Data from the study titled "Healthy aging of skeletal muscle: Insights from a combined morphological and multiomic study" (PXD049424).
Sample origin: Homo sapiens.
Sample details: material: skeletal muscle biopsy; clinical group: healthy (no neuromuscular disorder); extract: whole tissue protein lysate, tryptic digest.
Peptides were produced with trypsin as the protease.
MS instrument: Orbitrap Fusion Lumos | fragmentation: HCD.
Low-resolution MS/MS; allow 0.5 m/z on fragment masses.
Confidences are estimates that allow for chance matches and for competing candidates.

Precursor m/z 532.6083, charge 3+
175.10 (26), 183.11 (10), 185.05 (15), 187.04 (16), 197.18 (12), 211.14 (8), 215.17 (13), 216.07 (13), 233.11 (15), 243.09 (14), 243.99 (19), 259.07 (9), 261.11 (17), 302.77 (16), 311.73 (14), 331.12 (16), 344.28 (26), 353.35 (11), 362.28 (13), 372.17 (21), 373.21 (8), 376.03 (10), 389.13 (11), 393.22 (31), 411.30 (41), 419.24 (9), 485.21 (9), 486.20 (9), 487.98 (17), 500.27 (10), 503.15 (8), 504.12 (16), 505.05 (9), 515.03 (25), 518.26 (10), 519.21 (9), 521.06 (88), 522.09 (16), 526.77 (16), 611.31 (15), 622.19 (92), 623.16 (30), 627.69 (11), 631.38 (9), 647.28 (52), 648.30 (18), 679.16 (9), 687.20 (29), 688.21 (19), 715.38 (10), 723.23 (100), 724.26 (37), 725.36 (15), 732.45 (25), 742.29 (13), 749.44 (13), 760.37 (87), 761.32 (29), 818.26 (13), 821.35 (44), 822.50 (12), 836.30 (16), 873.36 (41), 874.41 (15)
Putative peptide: KFLEELLTTQCDR (confident, 99%)
Modifications: none
Monoisotopic mass: 1594.8025 Da
Error: +0.4 ppm
Explained intensity: 58%
Bonds covered: 9 of 12
Protein: Myosin regulatory light chain 11 (MYL11, Q96A32)
Protein's organism: Homo sapiens
Stretches of unproven order: K1-L3, C11-D12
Peaks accounted for: [(175.10, "y1+"), (197.18, "y3++"), (259.07, "b2-NH3+"), (311.73, "y5++"), (362.28, "y6++"), (376.03, "y3-NH3+"), (389.13, "b3+"), (393.22, "y3+"), (487.98, "b8++"), (500.27, "b4-H2O+"), (503.15, "y4-H2O+"), (504.12, "y4-NH3+"), (518.26, "b4+"), (521.06, "y4+"), (522.09, "y4+ 13C"), (526.77, "p-H2O+++"), (622.19, "y5+"), (623.16, "y5+ 13C"), (647.28, "b5+"), (648.30, "b5+ 13C"), (723.23, "y6+"), (724.26, "y6+ 13C"), (760.37, "b6+"), (761.32, "b6+ 13C"), (836.30, "y7+"), (873.36, "b7+"), (874.41, "b7+ 13C")]